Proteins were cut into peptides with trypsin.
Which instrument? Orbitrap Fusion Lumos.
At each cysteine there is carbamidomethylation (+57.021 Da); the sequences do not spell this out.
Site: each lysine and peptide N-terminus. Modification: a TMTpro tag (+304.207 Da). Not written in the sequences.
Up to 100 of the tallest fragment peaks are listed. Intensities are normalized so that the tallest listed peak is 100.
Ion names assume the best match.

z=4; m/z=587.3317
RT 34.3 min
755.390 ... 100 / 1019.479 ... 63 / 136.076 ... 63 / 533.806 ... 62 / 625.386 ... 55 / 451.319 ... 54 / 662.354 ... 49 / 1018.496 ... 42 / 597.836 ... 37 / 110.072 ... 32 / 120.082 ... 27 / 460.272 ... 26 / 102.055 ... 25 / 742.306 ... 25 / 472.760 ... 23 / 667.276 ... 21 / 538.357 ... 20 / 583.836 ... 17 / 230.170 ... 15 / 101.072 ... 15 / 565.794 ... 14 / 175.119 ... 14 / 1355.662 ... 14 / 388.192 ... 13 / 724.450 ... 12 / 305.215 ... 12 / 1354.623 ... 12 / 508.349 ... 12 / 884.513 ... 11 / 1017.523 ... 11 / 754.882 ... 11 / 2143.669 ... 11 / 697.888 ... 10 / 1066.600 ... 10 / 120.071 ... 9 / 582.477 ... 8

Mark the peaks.
451.319 (y1 +K); 538.357 (y2 +S); 625.386 (y3 +S); 724.450 (y4 +V); 460.272 (b6(2+)); 1066.600 (b7 +F); 533.806 (b7(2+)); 597.836 (b8(2+) +Q); 662.354 (b9(2+) +E); 755.390 (b11(2+) +AD); 101.072 (imm(Q)); 102.055 (imm(E)); 120.082 (imm(F)); 305.215 (tag ion)

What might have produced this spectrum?
RVNSSAFQEADIVSSK
Match confidence: firm

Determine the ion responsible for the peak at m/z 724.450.
m/z 724.450 = y4; the last 4 residues (VSSK), charge 1+.

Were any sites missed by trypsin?
After R1; 1 in total.